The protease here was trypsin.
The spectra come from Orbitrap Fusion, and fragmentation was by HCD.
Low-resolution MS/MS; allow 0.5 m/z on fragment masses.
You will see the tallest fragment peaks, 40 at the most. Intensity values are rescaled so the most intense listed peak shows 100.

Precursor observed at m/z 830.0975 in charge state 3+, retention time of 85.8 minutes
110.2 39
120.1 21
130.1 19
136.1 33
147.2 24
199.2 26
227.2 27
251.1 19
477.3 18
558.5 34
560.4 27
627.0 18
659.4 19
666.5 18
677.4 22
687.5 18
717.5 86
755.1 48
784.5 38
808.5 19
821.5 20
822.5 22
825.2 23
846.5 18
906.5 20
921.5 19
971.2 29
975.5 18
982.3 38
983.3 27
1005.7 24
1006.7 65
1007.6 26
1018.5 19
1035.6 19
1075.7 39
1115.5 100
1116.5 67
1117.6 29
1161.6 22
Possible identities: {"LLLHAEMLTITHPAYGNSMTFK": "very high, 99%"}
Calculated mass: 2487.2654 Da; Error: +2.1 ppm; Bond coverage: 12 of 21; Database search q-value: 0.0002; Measured neutral mass: 2487.271 Da
Interpreted peaks:
| m/z | ion |
|---|---|
| 1115.5 | y10 |
| 717.5 | y19³⁺ |
| 1116.5 | y10 M+1 |
| 1006.7 | y18²⁺ |
| 755.1 | y20³⁺ |
| 110.2 | imm(H) |
| 982.3 | b18²⁺ |
| 784.5 | y7 or y14²⁺ |
| 558.5 | y10²⁺ |
| 136.1 | imm(Y) |
| 971.2 | y17²⁺ |
| 227.2 | b2 |
| 199.2 | a2 |
| 147.2 | y1 |
| 677.4 | b6 |
| 120.1 | imm(F) |
| 906.5 | y16²⁺ |
| 130.1 | y1-NH3 |
| 808.5 | b7 |
| 1018.5 | y9 |
| 921.5 | b8 |
| 659.4 | b6-H2O |
| 687.5 | b12²⁺ |
| 477.3 | b4 |
| 627.0 | y11²⁺ |